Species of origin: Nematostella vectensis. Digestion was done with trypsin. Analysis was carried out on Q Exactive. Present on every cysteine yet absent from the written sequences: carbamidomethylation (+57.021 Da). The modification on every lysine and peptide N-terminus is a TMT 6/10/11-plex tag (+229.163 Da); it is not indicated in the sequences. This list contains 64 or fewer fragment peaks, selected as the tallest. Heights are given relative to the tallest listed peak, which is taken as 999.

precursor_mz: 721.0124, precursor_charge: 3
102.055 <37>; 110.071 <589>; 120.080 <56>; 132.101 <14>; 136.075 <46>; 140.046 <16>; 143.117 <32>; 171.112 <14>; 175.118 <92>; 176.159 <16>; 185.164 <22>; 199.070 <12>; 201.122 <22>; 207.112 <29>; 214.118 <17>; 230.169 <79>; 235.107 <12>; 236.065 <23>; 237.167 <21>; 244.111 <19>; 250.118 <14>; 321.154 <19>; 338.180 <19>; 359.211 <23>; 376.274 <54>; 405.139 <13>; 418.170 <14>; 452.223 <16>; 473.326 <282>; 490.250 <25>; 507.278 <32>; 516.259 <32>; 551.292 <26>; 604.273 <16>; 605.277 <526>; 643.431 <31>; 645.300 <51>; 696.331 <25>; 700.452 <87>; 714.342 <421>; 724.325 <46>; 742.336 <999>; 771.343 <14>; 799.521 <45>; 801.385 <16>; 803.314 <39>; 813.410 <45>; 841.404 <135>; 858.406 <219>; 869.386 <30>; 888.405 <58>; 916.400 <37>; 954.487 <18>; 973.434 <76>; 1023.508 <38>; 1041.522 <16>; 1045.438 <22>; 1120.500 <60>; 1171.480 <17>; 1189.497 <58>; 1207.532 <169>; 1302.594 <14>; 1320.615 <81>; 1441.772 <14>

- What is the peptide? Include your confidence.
  EMDHVISFDGSYVNYR (99%)

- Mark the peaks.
  175.12: y1, 338.18: y2, 452.22: y3, 551.29: y4, 801.39: y6, 858.41: y7, 973.43: y8, 1120.50: y9, 1207.53: y10, 604.27: y10^2+, 1320.62: y11, 359.21: b1, 490.25: b2, 605.28: b3, 742.34: b4, 841.40: b5, 954.49: b6, 1041.52: b7, 321.15: y2-NH3, 1302.59: y11-H2O, 724.33: b4-H2O, 1023.51: b7-H2O, 714.34: a4, 813.41: a5, 201.12: IS internal, 207.11: SF-CO internal, 214.12: VN internal, 235.11: SF internal, 102.06: immonium E, 110.07: immonium H, 120.08: immonium F, 136.08: immonium Y, 230.17: tag ion

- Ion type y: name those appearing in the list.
  y1, y2, y3, y4, y6, y7, y8, y9, y10 and y11.